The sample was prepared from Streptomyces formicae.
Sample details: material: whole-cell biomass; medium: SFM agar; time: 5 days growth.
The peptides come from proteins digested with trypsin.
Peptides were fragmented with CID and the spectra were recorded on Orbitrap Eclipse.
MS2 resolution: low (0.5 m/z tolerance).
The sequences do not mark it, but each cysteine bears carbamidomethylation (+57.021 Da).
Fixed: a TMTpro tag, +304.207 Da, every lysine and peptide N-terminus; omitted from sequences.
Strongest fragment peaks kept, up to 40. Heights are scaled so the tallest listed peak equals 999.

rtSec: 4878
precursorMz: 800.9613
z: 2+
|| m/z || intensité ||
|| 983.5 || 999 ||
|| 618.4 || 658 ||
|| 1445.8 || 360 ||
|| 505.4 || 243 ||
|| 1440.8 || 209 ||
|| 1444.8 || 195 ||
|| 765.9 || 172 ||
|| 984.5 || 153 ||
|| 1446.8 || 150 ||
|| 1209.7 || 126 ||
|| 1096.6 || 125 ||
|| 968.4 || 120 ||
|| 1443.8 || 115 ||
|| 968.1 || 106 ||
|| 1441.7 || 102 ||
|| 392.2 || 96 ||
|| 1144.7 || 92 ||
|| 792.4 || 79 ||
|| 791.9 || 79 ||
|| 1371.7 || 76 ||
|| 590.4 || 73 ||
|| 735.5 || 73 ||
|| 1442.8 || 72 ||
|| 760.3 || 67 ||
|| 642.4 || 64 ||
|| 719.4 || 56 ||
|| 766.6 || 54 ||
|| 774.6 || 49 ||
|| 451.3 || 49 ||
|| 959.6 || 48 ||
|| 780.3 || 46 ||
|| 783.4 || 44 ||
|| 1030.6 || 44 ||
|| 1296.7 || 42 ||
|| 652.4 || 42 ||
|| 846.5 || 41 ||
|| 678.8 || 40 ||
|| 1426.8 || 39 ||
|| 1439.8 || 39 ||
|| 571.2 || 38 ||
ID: SLIPMIANPANR - very high
Mods: only the fixed ones
Molecular formula: C64[13C]7H122N18[15N]2O19S
Calculated mass: 1599.9091 Da
Cleavages seen: 8 of 11
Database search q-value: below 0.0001
From protein: AB hydrolase-1 domain-containing protein (KY5_7690c, A0A291QMC4)
Taxon: Streptomyces formicae
Precursor neutral mass: 1599.908 Da
Order not shown by the fragments: P4-M5, P9-N11
Assigned peaks: 983.5 y9, 618.4 b3, 505.4 b2, 984.5 y9 13C, 1209.7 y11, 1096.6 y10, 392.2 b1, 1144.7 b8, 791.9 prec-H2O++, 590.4 a3, 642.4 y6, 959.6 b6, 1030.6 b7, 846.5 b5, 1426.8 b11